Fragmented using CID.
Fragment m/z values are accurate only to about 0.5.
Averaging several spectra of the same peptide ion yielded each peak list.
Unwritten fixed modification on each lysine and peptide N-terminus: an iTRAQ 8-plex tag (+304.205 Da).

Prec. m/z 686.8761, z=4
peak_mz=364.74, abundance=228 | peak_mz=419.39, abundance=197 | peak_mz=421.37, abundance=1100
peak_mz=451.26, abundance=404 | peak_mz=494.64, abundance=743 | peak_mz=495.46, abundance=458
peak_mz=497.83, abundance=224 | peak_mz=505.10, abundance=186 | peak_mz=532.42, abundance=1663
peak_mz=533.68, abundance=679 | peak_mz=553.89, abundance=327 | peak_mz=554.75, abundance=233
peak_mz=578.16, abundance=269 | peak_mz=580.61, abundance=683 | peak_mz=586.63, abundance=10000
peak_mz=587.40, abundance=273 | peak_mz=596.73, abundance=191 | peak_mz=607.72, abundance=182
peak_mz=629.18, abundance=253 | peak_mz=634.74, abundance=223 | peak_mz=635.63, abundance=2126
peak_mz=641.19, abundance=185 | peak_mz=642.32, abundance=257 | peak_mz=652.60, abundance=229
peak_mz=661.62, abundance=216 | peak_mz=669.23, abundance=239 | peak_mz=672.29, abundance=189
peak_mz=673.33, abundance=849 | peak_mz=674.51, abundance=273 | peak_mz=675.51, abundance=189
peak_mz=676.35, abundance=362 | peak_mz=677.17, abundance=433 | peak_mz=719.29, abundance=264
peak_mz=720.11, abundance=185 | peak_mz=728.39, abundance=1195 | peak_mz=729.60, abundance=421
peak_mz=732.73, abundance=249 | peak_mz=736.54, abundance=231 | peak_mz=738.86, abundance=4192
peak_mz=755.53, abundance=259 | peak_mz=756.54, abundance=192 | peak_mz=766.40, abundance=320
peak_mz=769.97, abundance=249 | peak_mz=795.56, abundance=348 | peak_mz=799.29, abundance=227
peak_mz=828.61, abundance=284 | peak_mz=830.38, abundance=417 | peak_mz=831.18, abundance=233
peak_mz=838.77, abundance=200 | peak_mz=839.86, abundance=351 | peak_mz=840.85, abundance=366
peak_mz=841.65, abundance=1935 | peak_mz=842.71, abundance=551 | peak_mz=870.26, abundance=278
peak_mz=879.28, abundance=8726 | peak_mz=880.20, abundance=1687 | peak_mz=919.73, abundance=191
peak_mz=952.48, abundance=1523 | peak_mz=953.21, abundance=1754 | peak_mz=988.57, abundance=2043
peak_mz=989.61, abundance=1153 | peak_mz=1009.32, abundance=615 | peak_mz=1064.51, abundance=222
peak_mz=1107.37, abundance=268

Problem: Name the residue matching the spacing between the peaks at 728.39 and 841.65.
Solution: Taking the difference yields 113.26, in agreement with leucine or isoleucine (L/I), residue mass 113.08.

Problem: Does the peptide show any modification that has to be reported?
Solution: Modifications to report: none.

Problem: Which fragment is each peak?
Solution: 586.63 [y16^3]; 879.28 [y16^2]; 738.86 [y20^3]; 635.63 [y17^3]; 988.57 [b7]; 841.65 [b6]; 532.42 [b3]; 952.48 [y17^2]; 728.39 [b5]; 989.61 [b7+i]; 421.37 [y3]; 673.33 [y18^3]; 842.71 [b6+i]; 766.40 [y14^2]; 799.29 [y7]

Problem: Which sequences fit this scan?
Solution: GGIPVLFPQYSNTGPLPSHGFVR
Certainty: very strong

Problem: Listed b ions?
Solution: b3, b5, b6 and b7.